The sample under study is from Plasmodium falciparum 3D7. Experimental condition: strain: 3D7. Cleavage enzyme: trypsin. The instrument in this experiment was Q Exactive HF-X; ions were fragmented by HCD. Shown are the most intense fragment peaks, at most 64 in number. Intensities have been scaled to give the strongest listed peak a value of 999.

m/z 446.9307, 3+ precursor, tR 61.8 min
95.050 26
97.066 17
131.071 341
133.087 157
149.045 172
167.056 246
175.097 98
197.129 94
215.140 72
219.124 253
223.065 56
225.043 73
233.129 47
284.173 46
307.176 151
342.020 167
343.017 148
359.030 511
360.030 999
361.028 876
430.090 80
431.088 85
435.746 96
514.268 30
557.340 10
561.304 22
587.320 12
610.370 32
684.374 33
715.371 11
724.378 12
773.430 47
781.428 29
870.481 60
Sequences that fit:
- EIILPYNLVHK - 90%
Modifications: none | Calculated monoisotopic mass: 1337.7707 Da | Matched intensity: 7% | Backbone bonds with an ion: 4 of 10 | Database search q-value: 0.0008 | Protein match: Serine/threonine-protein phosphatase (PF3D7_1423300, Q8ILL9) | Location: 200-210 | Species: Plasmodium falciparum
Ions assigned:
y7++ 435.75
a2 215.14
y7 870.48
y6 773.43
y2 284.17
y5 610.37
Another precursor seems to contribute: KGFEVPGLYGFK, 3+, precursor 447.91. Ions: y4 514.27, b5 561.30, y6 684.37, y7 781.43